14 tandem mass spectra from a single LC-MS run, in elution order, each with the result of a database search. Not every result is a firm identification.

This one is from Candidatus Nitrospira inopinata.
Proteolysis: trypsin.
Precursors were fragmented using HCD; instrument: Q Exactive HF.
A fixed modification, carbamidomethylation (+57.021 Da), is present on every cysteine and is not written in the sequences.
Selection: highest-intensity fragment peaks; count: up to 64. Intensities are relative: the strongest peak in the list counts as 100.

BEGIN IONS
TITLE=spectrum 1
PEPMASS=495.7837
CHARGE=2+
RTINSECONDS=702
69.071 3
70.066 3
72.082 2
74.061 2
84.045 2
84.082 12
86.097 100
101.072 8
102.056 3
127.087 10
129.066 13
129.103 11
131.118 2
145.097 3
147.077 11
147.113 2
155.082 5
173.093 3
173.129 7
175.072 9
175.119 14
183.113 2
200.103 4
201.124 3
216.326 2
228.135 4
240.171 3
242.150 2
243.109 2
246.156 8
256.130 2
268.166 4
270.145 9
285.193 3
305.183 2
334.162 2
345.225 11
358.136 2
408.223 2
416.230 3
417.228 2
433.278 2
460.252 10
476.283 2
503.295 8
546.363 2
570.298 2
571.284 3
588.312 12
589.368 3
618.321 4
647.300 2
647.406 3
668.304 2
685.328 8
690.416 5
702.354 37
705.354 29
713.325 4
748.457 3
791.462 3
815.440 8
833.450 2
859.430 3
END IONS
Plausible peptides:
  GAATTIK(carb)SAK [75%]
Observed mass: 989.553 Da
Fragment assignments: 86.097 = imm. L/I, 129.066 = b2, 84.082 = imm. K-NH3, 129.103 = y1-H2O, 101.072 = a2, 690.416 = y6, 200.103 = b3, 791.462 = y7, 589.368 = y5, 201.124 = y2-NH3, 305.183 = y3, 147.113 = y1, 74.061 = imm. T, 476.283 = y4

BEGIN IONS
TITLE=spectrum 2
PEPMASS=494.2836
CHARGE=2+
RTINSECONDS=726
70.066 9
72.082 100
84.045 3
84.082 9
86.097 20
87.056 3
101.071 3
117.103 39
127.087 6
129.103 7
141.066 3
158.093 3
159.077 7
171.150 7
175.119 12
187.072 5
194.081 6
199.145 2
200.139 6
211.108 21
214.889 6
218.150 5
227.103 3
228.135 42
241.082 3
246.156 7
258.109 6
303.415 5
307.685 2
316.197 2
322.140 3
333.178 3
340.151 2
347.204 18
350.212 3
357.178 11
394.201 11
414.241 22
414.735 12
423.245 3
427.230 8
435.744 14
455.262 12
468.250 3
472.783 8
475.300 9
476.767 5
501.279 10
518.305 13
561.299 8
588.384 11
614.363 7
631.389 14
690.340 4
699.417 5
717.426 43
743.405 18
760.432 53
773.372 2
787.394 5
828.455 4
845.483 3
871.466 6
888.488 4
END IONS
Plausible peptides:
  VQEIK(carb)TAR [90%]
Mods: carbamylation on K5; Monoisotopic mass: 986.5509 Da; Protein: Peroxiredoxin (NITINOP_0519, A0A0S4KMA8); Position in protein: 136-143; Species: Candidatus Nitrospira; Observed mass: 986.553 Da
Fragment assignments: 72.082 = imm. V, 760.432 = y6, 228.135 = b2, 211.108 = b2-NH3, 86.097 = imm. L/I, 347.204 = y3, 743.405 = y6-NH3, 631.389 = y5, 435.744 = y7-H2O 2+, 518.305 = y4, 175.119 = y1, 357.178 = b3, 501.279 = y4-NH3, 246.156 = y2, 614.363 = y5-NH3, 871.466 = y7-NH3, 200.139 = a2, 258.109 = internal QE, 888.488 = y7, 101.071 = imm. Q, 158.093 = y1-NH3, 84.045 = imm. E-H2O, 316.197 = y5 2+, 340.151 = b3-NH3, 307.685 = y5-NH3 2+

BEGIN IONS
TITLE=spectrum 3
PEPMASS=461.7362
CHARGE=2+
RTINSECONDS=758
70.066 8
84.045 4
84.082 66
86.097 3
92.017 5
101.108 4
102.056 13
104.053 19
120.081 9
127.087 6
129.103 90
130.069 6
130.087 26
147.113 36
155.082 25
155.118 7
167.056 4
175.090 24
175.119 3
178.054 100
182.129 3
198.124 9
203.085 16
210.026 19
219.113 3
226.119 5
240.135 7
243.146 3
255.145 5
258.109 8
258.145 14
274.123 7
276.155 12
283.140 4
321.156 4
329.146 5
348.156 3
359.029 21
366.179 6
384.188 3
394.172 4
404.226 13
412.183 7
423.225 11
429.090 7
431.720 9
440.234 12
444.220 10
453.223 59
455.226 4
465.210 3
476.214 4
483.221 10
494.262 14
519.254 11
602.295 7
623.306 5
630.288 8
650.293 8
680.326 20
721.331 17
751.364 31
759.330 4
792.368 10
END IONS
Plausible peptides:
  (carb)-KAGEAFEK [90%]
Mods: carbamylation on the N-terminus; Monoisotopic mass: 921.4556 Da; Protein: Cytochrome c-554 (cycA, A0A0S4KP21); Position in protein: 127-134; Species: Candidatus Nitrospira; Observed mass: 921.458 Da
Fragment assignments: 129.103 = y1-H2O, 84.082 = imm. K-NH3, 453.223 = precursor-NH3 2+, 147.113 = y1, 751.364 = y7, 130.087 = y1-NH3, 680.326 = y6, 258.145 = y2-H2O, 494.262 = y4, 102.056 = imm. E, 276.155 = y2, 423.225 = y3, 483.221 = b5-NH3, 120.081 = imm. F, 258.109 = internal AGE, 630.288 = b6-NH3, 412.183 = b4-NH3, 226.119 = b2-NH3, 329.146 = internal AGEA, 623.306 = y5, 101.108 = imm. K, 759.330 = b7-NH3, 283.140 = b3-NH3, 84.045 = imm. E-H2O, 348.156 = internal EAF, 243.146 = b2

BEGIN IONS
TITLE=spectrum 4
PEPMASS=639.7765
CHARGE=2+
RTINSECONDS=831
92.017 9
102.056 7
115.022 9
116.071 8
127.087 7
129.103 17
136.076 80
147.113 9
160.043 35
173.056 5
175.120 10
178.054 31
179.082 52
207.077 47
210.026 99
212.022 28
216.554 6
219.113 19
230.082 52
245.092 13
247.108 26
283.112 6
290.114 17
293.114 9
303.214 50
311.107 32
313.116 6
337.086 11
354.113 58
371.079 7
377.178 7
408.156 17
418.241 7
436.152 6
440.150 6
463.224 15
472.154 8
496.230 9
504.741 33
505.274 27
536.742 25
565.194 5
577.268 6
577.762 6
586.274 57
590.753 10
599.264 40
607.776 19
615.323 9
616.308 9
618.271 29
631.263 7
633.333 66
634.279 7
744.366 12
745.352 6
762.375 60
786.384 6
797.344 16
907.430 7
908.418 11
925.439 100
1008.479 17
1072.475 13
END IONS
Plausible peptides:
  (carb)-YM(ox)YEQSDRK [85%]
Mods: carbamylation on the N-terminus and oxidation on M2; Monoisotopic mass: 1277.5347 Da; Protein: Putative Iron(III) dicitrate transport protein FecA (NITINOP_1884, A0A0S4KUJ1); Position in protein: 422-430; Species: Candidatus Nitrospira; Observed mass: 1277.538 Da
Fragment assignments: 925.439 = y7, 136.076 = imm. Y, 633.333 = y5, 762.375 = y6, 354.113 = b2, 179.082 = a1, 303.214 = y2, 207.077 = b1, 504.741 = y8-CH4SO 2+, 311.107 = internal M(ox)Y, 505.274 = y4, 536.742 = y8 2+, 607.776 = precursor-CH4SO 2+, 290.114 = b2-CH4SO, 1008.479 = y8-CH4SO, 129.103 = y1-H2O, 463.224 = y7 2+, 1072.475 = y8, 744.366 = y6-H2O, 908.418 = y7-NH3, 616.308 = y5-NH3, 615.323 = y5-H2O, 147.113 = y1, 293.114 = internal YE, 631.263 = precursor-NH3 2+, 102.056 = imm. E, 907.430 = y7-H2O, 418.241 = y3, 745.352 = y6-NH3, 283.112 = internal M(ox)Y-CO, 440.150 = internal M(ox)YE

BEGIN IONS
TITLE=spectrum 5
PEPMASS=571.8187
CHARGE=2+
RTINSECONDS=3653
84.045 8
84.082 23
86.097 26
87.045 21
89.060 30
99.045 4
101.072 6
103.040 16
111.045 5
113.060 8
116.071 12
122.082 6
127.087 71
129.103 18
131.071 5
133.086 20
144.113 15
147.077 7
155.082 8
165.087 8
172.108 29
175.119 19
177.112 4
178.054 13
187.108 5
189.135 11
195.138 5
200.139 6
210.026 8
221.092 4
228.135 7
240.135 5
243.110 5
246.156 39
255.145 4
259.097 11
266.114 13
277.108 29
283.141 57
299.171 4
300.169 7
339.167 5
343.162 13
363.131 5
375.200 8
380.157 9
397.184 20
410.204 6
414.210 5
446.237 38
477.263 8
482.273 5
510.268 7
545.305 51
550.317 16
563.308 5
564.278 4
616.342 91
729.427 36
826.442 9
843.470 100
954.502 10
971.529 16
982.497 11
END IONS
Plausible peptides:
  (carb)-KQNLAVAEAR [75%]
  K(carb)QNLAVAEAR [15%]
These differ only in where the modification sits.
Protein: Putative Outer membrane efflux protein (NITINOP_0491, A0A0S4KT17); Position in protein: 221-230; Species: Candidatus Nitrospira; Observed mass: 1141.623 Da
Fragment assignments, taking the likeliest candidate: 843.470 = y8, 616.342 = y6, 283.141 = b2-NH3, 545.305 = y5, 246.156 = y2, 446.237 = y4, 729.427 = y7, 172.108 = b1, 86.097 = imm. L/I, 84.082 = imm. K-NH3, 397.184 = b3-NH3, 175.119 = y1, 971.529 = y9, 144.113 = a1, 954.502 = y9-NH3, 826.442 = y8-NH3, 477.263 = y9-H2O 2+, 375.200 = y3, 84.045 = imm. E-H2O, 510.268 = b4-NH3, 300.169 = b2, 228.135 = internal NL, 101.072 = imm. Q, 200.139 = internal NL-CO, 563.308 = precursor-NH3 2+, 243.110 = internal QN, 414.210 = b3, 299.171 = internal NLA

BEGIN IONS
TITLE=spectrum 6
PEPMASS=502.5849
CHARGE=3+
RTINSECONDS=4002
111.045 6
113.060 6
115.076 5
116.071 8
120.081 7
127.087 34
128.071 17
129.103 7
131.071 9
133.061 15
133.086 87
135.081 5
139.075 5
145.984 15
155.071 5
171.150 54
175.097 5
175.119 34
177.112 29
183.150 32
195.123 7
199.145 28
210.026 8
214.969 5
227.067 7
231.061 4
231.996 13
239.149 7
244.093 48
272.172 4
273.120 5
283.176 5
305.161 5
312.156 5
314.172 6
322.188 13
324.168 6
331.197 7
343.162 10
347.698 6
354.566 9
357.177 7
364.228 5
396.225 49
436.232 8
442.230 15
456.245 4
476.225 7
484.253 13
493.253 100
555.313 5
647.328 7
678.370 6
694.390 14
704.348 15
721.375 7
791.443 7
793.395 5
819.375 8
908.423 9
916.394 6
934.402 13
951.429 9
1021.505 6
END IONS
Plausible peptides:
  VVDQIDDGK(carb)GNFR [90%]
Mods: carbamylation on K9; Monoisotopic mass: 1504.7270 Da; Protein: Putative Efflux transporter, membrane fusion protein (NITINOP_0488, A0A0S4KQK5); Position in protein: 396-408; Species: Candidatus Nitrospira; Observed mass: 1504.733 Da
Fragment assignments: 493.253 = y4, 171.150 = a2, 175.119 = y1, 199.145 = b2, 704.348 = y6-NH3, 442.230 = b4, 934.402 = y8-NH3, 322.188 = y2, 343.162 = internal VDQ, 951.429 = y8, 436.232 = y3, 819.375 = y7-NH3, 120.081 = imm. F, 647.328 = y5-NH3, 721.375 = y6, 357.177 = internal DQI, 314.172 = b3, 324.168 = y5-NH3 2+, 305.161 = y2-NH3, 555.313 = b5, 456.245 = internal VDQI

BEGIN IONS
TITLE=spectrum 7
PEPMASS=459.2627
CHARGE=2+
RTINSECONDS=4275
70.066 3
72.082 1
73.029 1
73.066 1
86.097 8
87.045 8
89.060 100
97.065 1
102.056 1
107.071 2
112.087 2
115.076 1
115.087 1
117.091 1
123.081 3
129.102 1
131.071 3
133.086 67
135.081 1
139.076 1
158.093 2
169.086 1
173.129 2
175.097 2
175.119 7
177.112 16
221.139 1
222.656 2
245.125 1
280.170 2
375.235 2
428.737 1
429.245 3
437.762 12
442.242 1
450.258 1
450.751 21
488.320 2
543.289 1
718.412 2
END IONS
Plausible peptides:
  (carb)-RTEILSR [70%]
Observed mass: 916.511 Da
Fragment assignments: 450.751 = precursor-NH3 2+, 86.097 = imm. L/I, 175.119 = y1, 488.320 = y4, 718.412 = y6, 112.087 = imm. R-NH3, 375.235 = y3, 158.093 = y1-NH3, 245.125 = y2-NH3, 543.289 = b4, 102.056 = imm. E, 450.258 = precursor-H2O 2+

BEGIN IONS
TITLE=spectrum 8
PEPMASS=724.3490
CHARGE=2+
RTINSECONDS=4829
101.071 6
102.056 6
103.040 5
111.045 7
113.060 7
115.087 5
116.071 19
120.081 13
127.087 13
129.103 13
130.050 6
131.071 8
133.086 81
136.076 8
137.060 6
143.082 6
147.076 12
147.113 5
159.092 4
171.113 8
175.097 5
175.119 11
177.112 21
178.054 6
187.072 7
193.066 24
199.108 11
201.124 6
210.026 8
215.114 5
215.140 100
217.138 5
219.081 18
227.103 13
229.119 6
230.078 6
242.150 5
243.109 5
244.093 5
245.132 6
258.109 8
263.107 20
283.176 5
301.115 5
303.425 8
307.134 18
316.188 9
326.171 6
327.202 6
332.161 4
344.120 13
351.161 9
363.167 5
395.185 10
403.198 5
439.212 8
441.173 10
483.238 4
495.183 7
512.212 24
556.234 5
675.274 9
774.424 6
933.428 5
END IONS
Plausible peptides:
  (carb)-GENPAYASWLTPV [90%]
Mods: carbamylation on the N-terminus; Monoisotopic mass: 1446.6779 Da; Protein: Branched-chain-amino-acid aminotransferase (ilvE, A0A0S4KZS2); Position in protein: 292-304; Species: Candidatus Nitrospira; Observed mass: 1446.683 Da
Fragment assignments: 215.140 = y2, 512.212 = b5, 344.120 = b3, 441.173 = b4, 316.188 = y3, 675.274 = b6, 136.076 = imm. Y, 495.183 = b5-NH3, 102.056 = imm. E, 230.078 = b2, 403.198 = internal PAYA, 159.092 = imm. W, 332.161 = internal PAY

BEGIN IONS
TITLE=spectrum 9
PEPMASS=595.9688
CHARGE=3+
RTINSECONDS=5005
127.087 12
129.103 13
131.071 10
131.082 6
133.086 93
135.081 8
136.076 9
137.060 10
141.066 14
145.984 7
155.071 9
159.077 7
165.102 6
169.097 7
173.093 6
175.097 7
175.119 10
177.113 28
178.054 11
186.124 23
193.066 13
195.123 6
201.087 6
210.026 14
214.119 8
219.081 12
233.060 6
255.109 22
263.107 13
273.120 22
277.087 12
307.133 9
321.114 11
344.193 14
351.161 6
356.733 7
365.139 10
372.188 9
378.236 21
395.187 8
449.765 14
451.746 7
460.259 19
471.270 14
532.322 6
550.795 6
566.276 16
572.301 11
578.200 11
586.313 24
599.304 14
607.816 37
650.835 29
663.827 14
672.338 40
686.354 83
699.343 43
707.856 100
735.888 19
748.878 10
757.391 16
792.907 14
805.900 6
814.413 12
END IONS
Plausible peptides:
  GTNVAEASDADRPVK(carb)RG [70%]
Observed mass: 1784.885 Da
Fragment assignments: 707.856 = y13 2+, 699.343 = y13-NH3 2+, 672.338 = y12 2+, 607.816 = y11 2+, 255.109 = b3-H2O, 273.120 = b3, 378.236 = y6 2+, 757.391 = y14 2+, 344.193 = a4, 471.270 = y8 2+, 141.066 = b2-H2O, 599.304 = y11-NH3 2+, 663.827 = y12-NH3 2+, 814.413 = y15 2+, 572.301 = y10 2+, 748.878 = y14-NH3 2+, 372.188 = b4, 159.077 = b2, 805.900 = y15-NH3 2+, 131.082 = a2

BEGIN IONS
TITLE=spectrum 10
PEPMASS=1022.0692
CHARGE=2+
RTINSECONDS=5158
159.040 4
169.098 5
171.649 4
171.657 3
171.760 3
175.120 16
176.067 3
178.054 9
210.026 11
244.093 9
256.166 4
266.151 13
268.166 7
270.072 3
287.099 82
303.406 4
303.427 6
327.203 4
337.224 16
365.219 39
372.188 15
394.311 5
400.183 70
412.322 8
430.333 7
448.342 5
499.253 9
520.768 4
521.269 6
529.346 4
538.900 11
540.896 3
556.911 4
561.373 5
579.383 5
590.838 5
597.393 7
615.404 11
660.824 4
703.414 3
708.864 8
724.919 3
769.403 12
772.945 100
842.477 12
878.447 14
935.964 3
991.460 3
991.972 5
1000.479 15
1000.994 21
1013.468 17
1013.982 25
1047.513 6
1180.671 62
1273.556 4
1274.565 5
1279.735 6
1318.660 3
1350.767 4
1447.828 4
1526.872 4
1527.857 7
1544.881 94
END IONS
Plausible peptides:
  (carb)-DQLVPPAVPAGLPSELLQR [90%]
Mods: carbamylation on the N-terminus; Monoisotopic mass: 2042.1160 Da; Protein: Outer membrane protein OprM (oprM, A0A0S4KS28); Position in protein: 260-278; Species: Candidatus Nitrospira; Observed mass: 2042.124 Da
Fragment assignments: 772.945 = y15 2+, 1544.881 = y15, 287.099 = b2, 400.183 = b3, 1180.671 = y11, 365.219 = internal VPPA, 175.120 = y1, 372.188 = a3, 266.151 = internal PPA, 842.477 = y7, 499.253 = b4, 1527.857 = y15-NH3, 268.166 = internal PAV, 1279.735 = y12, 169.098 = internal PA, 590.838 = y11 2+, 159.040 = b1, 529.346 = y4, 1526.872 = y15-H2O, 1350.767 = y13, 1447.828 = y14, 270.072 = b2-NH3

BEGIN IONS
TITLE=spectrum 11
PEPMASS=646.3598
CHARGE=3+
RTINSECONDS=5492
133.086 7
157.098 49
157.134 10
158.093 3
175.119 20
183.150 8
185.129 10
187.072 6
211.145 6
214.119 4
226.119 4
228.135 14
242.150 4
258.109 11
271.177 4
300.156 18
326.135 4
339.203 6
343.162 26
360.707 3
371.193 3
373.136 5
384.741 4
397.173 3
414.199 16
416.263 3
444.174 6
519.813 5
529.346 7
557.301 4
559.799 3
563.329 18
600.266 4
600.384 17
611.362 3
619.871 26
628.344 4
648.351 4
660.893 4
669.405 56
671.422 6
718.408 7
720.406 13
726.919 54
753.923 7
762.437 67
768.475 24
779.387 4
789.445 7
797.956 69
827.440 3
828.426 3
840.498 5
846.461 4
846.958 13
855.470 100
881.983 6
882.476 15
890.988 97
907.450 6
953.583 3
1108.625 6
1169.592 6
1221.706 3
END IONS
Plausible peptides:
  (carb)-LADAADVISRNPAALQLR [85%]
Mods: carbamylation on the N-terminus; Monoisotopic mass: 1936.0490 Da; Protein: Protein QmcA (NITINOP_1306, A0A0S4KSJ5); Position in protein: 204-221; Species: Candidatus Nitrospira; Observed mass: 1936.058 Da
Fragment assignments: 855.470 = y16 2+, 890.988 = y17 2+, 797.956 = y15 2+, 762.437 = y14 2+, 669.405 = y12 2+, 726.919 = y13 2+, 157.098 = b1, 619.871 = y11 2+, 343.162 = b3, 768.475 = y7, 175.119 = y1, 563.329 = y10 2+, 600.384 = y5, 414.199 = b4, 882.476 = y17-NH3 2+, 228.135 = b2, 846.958 = y16-NH3 2+, 258.109 = internal ADA, 157.134 = internal AL-CO, 185.129 = internal AL, 718.408 = y13-NH3 2+, 529.346 = y4, 753.923 = y14-NH3 2+, 789.445 = y15-NH3 2+, 671.422 = y6, 1169.592 = b11, 881.983 = b17 2+, 1108.625 = y10-NH3, 187.072 = internal AD, 519.813 = y9 2+, 373.136 = internal DAAD, 600.266 = b6, 660.893 = y12-NH3 2+, 242.150 = internal LQ, 384.741 = y7 2+, 271.177 = y2-NH3, 846.461 = y16-H2O 2+, 611.362 = y11-NH3 2+, 158.093 = y1-NH3, 416.263 = y3, 1221.706 = y11-NH3

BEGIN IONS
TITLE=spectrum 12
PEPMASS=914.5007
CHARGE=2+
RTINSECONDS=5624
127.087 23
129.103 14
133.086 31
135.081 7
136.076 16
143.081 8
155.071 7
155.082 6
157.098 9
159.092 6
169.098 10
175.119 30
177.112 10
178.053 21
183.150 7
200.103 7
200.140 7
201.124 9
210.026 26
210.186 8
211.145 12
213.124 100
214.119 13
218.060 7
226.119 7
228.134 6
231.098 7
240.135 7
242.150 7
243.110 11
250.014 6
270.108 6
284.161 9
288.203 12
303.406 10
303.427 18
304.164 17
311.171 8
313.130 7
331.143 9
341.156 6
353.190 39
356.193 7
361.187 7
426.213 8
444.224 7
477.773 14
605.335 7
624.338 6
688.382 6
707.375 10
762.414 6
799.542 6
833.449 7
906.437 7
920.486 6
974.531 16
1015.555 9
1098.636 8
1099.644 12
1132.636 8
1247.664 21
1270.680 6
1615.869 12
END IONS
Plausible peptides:
  VPSVHELASLVDPSIAPP [90%]
Mods: none; Monoisotopic mass: 1826.9778 Da; Protein: Lcl C-terminal domain-containing protein (NITINOP_0132, A0A0S4KRZ4); Position in protein: 103-120; Species: Candidatus Nitrospira; Observed mass: 1826.987 Da
Fragment assignments: 213.124 = y2, 1247.664 = b12, 1615.869 = b16, 707.375 = b14-H2O 2+, 284.161 = b3, 1015.555 = b10-H2O, 1132.636 = b11, 833.449 = b8, 762.414 = b7, 920.486 = b9, 624.338 = b12 2+

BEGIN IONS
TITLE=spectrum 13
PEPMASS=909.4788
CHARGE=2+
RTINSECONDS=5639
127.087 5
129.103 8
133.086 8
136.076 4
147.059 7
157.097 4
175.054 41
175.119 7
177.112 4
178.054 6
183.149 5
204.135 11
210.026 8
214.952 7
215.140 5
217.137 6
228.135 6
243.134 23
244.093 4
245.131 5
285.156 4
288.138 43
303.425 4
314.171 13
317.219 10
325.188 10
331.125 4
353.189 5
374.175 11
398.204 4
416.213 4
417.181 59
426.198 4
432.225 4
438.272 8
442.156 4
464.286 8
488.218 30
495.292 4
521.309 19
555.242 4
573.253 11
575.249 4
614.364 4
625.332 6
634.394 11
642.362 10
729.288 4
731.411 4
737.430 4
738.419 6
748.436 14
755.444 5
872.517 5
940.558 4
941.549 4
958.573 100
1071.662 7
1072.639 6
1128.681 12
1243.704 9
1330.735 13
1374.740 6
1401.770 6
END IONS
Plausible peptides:
  (carb)-MLEASDGIPINLGFLGK [90%]
Mods: carbamylation on the N-terminus; Monoisotopic mass: 1816.9393 Da; Protein: Urease subunit alpha (ureC, A0A0S4KV95); Position in protein: 183-199; Species: Candidatus Nitrospira; Observed mass: 1816.943 Da
Fragment assignments: 958.573 = y9, 417.181 = b3, 288.138 = b2, 175.054 = b1, 488.218 = b4, 243.134 = internal LE, 521.309 = y5, 748.436 = y7, 314.171 = internal LEA, 1330.735 = y13, 1128.681 = y11, 204.135 = y2, 634.394 = y6, 317.219 = y3, 642.362 = internal PINLGF, 325.188 = internal PIN, 1243.704 = y12, 438.272 = internal IPIN, 464.286 = y4, 129.103 = y1-H2O, 147.059 = a1, 1071.662 = y10, 1401.770 = y14, 228.135 = internal IN, 215.140 = internal LE-CO, 285.156 = internal NLG, 331.125 = internal ASDG, 432.225 = internal NLGF, 729.288 = b7-H2O, 575.249 = b5, 731.411 = y7-NH3, 495.292 = internal PINLG, 941.549 = y9-NH3

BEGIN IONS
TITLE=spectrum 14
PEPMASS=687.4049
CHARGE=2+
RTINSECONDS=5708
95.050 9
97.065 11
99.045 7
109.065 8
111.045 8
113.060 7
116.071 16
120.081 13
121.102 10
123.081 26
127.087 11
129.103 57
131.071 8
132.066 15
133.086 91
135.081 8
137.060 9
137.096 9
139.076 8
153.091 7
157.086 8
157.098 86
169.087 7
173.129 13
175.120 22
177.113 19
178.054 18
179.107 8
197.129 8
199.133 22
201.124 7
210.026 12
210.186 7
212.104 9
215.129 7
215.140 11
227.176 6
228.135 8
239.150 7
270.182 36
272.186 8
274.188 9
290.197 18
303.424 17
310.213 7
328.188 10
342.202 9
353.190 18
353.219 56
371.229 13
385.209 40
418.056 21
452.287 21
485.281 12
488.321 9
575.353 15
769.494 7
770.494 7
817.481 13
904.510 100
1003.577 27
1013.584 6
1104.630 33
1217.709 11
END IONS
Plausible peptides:
  (carb)-ILTVSELSTLVR [90%]
Mods: carbamylation on the N-terminus; Monoisotopic mass: 1372.7926 Da; Protein: Exodeoxyribonuclease 7 large subunit (xseA, A0A0S4KT67); Position in protein: 13-24; Species: Candidatus Nitrospira; Observed mass: 1372.795 Da
Fragment assignments: 904.510 = y8, 157.098 = b1, 129.103 = a1, 353.219 = b3-H2O, 270.182 = b2, 1104.630 = y10, 1003.577 = y9, 175.120 = y1, 452.287 = b4-H2O, 575.353 = y5, 817.481 = y7, 173.129 = internal TV-CO, 371.229 = b3, 1217.709 = y11, 215.140 = internal LT, 488.321 = y4, 274.188 = y2, 197.129 = internal LT-H2O, 201.124 = internal TV